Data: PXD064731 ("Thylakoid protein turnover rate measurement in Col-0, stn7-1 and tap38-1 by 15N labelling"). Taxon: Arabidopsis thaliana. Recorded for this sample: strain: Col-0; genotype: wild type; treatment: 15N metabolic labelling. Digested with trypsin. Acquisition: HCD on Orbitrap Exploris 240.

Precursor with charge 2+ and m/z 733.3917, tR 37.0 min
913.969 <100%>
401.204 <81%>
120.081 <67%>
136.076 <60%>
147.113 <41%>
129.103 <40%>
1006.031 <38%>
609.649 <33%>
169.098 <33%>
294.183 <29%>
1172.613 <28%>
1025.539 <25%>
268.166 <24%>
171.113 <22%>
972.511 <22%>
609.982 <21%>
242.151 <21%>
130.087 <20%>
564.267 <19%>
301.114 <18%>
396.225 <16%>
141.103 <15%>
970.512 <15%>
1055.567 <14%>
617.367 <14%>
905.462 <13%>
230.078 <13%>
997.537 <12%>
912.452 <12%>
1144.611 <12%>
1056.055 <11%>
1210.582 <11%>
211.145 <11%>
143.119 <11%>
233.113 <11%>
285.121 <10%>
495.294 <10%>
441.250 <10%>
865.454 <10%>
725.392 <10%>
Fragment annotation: 147.113 y1, 294.183 y2, 441.250 y3, 242.151 b2, 912.452 b8, 1025.539 b9, 1172.613 b10, 129.103 y1-H2O, 130.087 y1-NH3, 1144.611 a10, 301.114 internal NEG, 120.081 immonium F
Candidate: IQVDRNEGLFFK
Posterior probability: 90%
Modified residues: none; Molecular formula: C67H104N18O19; Precursor mass error: -2.5 ppm; Matched intensity: 33%; Backbone bonds with an ion: 5 of 11; Neutral mass: 1464.769 Da; Order not shown by the fragments: I1-Q2, V3-G8